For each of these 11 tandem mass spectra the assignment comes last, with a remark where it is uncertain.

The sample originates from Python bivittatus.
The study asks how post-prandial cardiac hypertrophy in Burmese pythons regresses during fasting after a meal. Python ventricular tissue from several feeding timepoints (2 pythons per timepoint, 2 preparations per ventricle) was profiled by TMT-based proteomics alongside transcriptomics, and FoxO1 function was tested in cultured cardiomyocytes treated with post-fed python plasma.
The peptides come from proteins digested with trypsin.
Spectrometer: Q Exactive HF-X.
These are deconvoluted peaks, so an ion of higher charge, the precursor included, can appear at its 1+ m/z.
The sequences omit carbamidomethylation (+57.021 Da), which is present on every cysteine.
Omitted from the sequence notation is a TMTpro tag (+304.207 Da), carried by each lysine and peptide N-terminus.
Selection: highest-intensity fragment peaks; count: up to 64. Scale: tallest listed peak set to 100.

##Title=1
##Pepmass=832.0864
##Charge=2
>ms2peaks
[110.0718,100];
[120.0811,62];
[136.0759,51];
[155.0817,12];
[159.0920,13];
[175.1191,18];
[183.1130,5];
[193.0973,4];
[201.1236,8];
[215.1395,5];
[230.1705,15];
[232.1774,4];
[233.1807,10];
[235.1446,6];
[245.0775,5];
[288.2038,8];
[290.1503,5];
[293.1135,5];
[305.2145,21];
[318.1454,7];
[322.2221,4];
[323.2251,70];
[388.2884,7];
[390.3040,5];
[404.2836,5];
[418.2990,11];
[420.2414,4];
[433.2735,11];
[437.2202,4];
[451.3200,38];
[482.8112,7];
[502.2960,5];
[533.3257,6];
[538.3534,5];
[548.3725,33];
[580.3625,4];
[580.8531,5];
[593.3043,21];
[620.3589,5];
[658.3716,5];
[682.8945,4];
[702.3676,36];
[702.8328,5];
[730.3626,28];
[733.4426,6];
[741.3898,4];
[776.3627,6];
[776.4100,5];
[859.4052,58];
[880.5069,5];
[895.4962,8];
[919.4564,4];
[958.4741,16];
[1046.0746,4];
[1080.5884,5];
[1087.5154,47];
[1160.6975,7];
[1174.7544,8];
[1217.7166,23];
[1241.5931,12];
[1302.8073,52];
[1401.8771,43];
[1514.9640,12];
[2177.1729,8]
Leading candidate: no confident match

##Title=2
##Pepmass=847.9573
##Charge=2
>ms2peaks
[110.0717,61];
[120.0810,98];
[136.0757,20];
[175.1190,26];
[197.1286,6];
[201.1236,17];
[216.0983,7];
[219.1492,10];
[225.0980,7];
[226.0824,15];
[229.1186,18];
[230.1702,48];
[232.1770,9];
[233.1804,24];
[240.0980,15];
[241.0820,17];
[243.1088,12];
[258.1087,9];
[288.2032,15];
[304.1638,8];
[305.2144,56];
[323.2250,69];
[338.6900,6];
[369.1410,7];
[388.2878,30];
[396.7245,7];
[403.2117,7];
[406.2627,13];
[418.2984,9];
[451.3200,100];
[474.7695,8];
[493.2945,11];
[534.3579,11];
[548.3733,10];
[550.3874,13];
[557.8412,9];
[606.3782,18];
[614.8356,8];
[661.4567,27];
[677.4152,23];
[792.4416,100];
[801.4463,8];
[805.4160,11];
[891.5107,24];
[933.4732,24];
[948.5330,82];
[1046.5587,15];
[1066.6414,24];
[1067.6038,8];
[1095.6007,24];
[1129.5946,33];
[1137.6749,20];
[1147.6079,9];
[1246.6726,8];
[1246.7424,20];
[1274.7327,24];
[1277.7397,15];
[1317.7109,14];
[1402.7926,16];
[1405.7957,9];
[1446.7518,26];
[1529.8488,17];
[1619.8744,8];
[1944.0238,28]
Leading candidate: no confident match

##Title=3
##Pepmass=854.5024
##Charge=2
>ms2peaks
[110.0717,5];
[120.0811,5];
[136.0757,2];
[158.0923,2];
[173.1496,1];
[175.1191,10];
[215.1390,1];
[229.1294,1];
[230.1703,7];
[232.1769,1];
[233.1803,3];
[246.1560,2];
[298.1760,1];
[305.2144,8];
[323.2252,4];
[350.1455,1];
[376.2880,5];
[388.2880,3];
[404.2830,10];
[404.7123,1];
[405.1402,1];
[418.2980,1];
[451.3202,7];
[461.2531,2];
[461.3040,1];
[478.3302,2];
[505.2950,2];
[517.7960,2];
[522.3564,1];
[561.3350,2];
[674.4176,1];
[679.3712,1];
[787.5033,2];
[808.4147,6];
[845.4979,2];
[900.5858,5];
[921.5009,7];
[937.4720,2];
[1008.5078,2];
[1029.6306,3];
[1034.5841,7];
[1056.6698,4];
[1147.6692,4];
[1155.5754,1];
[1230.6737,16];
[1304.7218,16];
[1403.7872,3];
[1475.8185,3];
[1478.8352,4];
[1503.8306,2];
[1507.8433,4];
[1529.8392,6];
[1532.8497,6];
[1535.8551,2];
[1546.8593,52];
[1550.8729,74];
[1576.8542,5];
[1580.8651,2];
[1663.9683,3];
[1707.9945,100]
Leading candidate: unknown

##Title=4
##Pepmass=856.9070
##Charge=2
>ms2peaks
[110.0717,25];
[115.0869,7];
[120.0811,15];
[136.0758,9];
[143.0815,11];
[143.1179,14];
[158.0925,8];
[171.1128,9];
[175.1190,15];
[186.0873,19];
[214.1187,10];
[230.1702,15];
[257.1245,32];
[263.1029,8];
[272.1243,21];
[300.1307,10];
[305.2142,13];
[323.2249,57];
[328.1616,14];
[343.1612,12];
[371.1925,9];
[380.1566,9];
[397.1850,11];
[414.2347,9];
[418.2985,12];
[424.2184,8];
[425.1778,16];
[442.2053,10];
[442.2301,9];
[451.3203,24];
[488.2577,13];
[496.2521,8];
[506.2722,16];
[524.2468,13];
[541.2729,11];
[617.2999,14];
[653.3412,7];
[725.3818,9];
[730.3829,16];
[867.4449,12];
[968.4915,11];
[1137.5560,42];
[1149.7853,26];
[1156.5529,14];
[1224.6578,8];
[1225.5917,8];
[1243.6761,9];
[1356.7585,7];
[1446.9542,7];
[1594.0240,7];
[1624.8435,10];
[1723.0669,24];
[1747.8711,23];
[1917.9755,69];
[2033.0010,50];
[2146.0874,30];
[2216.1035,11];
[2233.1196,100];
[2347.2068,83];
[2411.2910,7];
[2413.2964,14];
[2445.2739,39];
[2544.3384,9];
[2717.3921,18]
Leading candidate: unidentified

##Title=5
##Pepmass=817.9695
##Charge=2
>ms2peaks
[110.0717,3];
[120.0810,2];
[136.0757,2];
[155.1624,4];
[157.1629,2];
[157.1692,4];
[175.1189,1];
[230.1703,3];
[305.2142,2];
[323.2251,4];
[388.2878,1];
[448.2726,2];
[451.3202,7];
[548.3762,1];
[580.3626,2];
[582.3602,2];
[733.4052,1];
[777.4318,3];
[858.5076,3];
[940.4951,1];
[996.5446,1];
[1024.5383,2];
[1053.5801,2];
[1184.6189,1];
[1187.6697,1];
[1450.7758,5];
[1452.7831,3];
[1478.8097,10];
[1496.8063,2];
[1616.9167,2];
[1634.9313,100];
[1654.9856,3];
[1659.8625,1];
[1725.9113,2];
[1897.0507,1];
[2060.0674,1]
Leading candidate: EITEYIMK
Confidence in the match: 65%
Labelled peaks: {"prec": 1634.93, "y1": 451.32, "b4": 777.43, "y4": 858.51, "b6": 1053.58, "Y immonium": 136.08, "tag ion": 305.21, "y2": 582.36, "b7": 1184.62, "b5": 940.50}

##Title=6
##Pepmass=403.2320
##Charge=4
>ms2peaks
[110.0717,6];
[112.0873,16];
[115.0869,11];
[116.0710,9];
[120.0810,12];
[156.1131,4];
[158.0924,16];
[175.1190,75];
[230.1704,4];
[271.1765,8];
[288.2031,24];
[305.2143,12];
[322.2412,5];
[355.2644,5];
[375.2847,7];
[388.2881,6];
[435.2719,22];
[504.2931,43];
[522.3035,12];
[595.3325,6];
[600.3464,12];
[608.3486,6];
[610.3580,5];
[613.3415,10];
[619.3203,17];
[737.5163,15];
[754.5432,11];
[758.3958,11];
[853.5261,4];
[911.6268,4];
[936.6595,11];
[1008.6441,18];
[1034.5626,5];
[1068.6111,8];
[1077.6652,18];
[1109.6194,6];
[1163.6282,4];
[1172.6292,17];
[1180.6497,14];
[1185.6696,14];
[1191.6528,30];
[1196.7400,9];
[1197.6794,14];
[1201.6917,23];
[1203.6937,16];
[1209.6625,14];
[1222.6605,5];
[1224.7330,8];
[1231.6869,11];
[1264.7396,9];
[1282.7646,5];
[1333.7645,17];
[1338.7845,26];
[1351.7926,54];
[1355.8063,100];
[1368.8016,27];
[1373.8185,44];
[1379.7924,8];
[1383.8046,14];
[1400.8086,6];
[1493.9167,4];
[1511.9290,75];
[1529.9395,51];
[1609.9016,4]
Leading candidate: unknown

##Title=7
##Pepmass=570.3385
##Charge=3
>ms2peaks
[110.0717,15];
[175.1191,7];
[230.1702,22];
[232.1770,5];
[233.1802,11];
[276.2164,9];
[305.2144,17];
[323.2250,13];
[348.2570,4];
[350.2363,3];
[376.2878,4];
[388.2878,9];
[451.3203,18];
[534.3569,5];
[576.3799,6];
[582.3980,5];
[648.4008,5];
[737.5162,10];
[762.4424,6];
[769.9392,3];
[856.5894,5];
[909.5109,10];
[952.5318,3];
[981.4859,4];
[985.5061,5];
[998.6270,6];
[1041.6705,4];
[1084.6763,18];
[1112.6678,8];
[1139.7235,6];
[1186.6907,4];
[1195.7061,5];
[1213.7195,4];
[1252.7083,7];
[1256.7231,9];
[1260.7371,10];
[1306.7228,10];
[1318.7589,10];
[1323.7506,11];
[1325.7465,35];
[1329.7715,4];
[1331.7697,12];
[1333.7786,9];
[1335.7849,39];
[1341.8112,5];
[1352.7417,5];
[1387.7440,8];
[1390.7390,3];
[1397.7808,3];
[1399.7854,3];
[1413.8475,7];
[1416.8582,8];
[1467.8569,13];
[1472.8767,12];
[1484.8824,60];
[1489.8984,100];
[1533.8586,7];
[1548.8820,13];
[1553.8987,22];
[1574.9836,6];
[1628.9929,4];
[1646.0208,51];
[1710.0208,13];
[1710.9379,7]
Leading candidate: unassigned

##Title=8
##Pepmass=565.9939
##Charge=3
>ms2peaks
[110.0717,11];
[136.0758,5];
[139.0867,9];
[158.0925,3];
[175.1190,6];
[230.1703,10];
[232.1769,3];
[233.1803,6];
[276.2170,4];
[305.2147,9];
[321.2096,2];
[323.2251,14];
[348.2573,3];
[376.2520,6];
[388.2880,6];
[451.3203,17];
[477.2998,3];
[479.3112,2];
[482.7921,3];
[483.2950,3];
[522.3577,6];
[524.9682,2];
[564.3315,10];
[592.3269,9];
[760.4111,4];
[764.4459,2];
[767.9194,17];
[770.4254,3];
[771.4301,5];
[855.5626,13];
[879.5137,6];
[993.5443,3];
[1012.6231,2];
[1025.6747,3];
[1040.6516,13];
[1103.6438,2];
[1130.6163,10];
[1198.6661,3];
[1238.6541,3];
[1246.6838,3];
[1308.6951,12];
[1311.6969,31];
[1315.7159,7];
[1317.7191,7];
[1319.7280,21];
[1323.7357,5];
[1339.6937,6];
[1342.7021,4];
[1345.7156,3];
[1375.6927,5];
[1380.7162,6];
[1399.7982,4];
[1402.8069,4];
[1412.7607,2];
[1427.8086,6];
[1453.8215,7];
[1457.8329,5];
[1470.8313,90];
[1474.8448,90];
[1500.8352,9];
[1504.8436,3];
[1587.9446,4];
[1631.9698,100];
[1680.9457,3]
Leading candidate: unassigned

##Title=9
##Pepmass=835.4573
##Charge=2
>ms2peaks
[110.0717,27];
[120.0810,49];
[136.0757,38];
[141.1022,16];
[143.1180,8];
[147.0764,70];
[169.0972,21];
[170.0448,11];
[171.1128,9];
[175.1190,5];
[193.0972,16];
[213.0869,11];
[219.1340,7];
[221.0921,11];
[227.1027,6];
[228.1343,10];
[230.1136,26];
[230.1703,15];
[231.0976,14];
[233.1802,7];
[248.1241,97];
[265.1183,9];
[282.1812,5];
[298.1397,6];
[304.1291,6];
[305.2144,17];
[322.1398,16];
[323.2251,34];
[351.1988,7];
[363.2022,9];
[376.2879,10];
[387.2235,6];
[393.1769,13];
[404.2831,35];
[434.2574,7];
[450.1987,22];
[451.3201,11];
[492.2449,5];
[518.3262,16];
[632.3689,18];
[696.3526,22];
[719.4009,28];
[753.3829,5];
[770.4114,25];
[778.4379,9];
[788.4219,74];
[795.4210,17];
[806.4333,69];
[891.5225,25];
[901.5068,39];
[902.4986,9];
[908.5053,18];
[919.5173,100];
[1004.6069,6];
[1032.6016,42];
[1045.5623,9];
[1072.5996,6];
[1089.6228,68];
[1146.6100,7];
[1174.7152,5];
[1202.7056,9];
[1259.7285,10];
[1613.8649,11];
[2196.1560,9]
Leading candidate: EM[Oxidation]GSSGPVGPK
Confidence in the match: 30%
Labelled peaks: {"y9": 1089.62, "y8": 1032.60, "tag ion": 305.21, "y1": 451.32, "b1": 434.26, "y9-NH3": 1072.60}

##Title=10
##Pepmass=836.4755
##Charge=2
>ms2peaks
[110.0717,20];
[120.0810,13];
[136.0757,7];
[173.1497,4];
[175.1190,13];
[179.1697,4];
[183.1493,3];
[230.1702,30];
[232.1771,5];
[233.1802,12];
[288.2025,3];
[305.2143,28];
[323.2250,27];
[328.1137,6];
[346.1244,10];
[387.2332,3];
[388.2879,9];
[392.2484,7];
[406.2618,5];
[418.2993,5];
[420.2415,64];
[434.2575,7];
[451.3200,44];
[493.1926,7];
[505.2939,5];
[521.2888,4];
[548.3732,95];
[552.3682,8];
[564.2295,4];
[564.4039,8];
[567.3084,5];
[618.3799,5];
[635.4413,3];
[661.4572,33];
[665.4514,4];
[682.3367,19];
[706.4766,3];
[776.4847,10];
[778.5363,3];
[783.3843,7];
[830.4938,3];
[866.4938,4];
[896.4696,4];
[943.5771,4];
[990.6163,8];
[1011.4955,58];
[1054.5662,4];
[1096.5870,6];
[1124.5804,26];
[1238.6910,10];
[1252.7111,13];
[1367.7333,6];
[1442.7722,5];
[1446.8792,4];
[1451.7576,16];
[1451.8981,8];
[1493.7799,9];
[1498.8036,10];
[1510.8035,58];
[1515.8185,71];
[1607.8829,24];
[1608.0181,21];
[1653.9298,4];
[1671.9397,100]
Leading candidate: EAIFTLQYNIR
Confidence in the match: 55%
Labelled peaks: {"prec": 1671.94, "tag ion": 305.21, "F immonium": 120.08, "y1": 175.12, "y10": 1238.69, "Y immonium": 136.08, "b1": 434.26, "b2": 505.29, "b3": 618.38, "a1": 406.26, "y8": 1054.57, "b5": 866.49, "y2": 288.20}

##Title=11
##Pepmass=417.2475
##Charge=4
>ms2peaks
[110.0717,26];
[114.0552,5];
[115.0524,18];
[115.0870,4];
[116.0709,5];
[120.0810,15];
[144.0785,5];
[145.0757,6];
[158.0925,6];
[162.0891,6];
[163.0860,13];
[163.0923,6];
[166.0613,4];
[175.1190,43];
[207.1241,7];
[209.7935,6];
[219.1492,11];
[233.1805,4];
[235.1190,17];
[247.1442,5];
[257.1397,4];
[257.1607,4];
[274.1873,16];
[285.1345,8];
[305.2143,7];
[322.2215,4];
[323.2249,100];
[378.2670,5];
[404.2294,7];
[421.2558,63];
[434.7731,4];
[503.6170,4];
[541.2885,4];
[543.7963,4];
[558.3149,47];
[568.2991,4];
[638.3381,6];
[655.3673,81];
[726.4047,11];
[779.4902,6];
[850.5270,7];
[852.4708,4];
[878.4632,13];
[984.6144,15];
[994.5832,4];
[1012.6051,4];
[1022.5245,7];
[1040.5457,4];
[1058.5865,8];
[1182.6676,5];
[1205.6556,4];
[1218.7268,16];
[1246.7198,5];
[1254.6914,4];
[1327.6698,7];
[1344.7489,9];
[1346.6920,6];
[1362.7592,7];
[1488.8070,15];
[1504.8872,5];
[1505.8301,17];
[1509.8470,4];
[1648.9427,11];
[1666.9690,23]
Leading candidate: unknown